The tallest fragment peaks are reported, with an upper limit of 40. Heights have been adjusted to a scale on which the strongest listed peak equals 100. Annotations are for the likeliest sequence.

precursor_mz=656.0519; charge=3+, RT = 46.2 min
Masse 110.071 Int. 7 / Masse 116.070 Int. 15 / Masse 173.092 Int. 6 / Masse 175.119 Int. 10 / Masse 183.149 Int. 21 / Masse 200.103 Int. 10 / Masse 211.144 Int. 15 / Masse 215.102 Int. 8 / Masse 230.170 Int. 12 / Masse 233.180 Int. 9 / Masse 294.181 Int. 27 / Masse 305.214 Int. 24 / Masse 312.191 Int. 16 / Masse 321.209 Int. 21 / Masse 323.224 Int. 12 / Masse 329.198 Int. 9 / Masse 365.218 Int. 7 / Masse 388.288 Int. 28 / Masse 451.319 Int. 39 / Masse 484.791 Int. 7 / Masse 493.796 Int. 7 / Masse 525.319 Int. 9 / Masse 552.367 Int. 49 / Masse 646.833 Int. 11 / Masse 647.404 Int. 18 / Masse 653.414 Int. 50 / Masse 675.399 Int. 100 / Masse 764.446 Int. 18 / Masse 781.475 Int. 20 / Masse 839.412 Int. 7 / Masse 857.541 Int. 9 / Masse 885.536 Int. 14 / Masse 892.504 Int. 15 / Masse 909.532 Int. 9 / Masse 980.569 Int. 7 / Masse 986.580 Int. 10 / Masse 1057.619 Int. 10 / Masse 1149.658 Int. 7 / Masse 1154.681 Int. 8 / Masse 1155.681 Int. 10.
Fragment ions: {"cleaved tag": 305.214, "y1": 451.319, "y2": 552.367, "y5-17": 892.504, "y5": 909.532, "b7": 1057.619, "b8": 1154.681, "b8 iso1": 1155.681}
First choice: [TMTpro]-SPPAPRFPLM[Oxidation]TK[TMTpro] 0.90
Calculated monoisotopic mass: 1965.1367 Da
Precursor error: -1.4 ppm
Explained intensity: 24%
Bond coverage: 4 of 11
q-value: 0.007
Source protein: Otogelin (OTOG, Q6ZRI0)
Measured neutral mass: 1965.134 Da
Residues the ladder does not order: S1-F7, L9-M10

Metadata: Sample source (organism): Homo sapiens. Proteins were cut into peptides with trypsin. The instrument in this experiment was Orbitrap Exploris 480; ions were fragmented by HCD.